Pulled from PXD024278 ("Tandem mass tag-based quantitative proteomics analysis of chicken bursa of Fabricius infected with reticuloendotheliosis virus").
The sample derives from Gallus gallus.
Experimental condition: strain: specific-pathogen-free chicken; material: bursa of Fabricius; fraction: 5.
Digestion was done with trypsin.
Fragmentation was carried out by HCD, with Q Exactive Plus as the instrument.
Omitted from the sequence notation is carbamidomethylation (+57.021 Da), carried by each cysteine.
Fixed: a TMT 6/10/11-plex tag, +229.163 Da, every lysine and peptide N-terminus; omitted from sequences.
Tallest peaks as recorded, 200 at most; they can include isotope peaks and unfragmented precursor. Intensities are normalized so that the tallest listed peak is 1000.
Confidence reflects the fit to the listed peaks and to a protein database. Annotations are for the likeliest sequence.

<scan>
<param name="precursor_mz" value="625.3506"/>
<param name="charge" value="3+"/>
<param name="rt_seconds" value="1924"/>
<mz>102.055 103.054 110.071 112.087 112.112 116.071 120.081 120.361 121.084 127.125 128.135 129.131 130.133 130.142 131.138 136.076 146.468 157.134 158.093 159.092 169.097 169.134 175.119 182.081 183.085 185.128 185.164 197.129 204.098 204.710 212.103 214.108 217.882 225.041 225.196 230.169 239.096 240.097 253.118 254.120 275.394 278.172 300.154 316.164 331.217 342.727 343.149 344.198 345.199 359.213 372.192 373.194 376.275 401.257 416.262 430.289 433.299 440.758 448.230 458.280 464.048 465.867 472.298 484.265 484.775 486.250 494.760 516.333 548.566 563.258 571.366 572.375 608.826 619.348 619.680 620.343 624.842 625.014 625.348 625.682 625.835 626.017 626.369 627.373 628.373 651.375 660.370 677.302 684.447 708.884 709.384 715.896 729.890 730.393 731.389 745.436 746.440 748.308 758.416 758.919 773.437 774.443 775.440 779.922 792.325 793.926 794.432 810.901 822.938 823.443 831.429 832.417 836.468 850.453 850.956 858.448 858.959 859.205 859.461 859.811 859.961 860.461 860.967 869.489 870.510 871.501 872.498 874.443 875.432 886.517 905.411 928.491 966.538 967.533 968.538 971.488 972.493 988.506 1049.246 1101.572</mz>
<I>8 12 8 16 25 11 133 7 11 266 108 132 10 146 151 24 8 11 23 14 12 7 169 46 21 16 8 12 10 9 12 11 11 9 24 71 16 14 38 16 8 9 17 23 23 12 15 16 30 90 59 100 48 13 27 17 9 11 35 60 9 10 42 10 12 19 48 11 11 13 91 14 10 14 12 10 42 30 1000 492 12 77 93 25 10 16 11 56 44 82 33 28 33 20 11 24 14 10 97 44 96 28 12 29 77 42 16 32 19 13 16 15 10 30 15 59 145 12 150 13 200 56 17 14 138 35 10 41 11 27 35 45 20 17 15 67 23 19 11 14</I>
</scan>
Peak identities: [(175.119, "y(1)"), (416.262, "y(3)"), (988.506, "y(8)"), (494.760, "y(8)^2+"), (708.884, "y(12)^2+"), (758.416, "y(13)^2+"), (359.213, "b(1)"), (458.280, "b(2)"), (773.437, "b(5)"), (886.517, "b(6)"), (158.093, "y(1)-17"), (874.443, "y(7)-17"), (971.488, "y(8)-17"), (486.250, "y(8)-17^2+"), (331.217, "a(1)"), (430.289, "a(2)"), (619.348, "p-18^3+"), (625.348, "p^3+"), (316.164, "int(PAF)"), (102.055, "Imm-E"), (112.087, "Imm-R-17"), (120.081, "Imm-F"), (230.169, "tag ion"), (127.125, "tag reporter"), (128.135, "tag reporter"), (129.131, "tag reporter"), (130.133, "tag reporter"), (130.142, "tag reporter"), (131.138, "tag reporter"), (121.084, "Imm-F iso1"), (619.680, "p-18^3+ iso1"), (625.682, "p^3+ iso1"), (626.017, "p^3+ iso2"), (709.384, "y(12)^2+ iso1"), (758.919, "y(13)^2+ iso1"), (774.443, "b(5) iso1"), (775.440, "b(5) iso2"), (972.493, "y(8)-17 iso1")]
Best hit: EVPAFLPPNLEQLR plus a sodium ion in place of a proton (+21.982 Da), site not determined [90%]
Protein match: Keratocan (PRELP, A0A8V1A1E8) | Protein positions: 215-228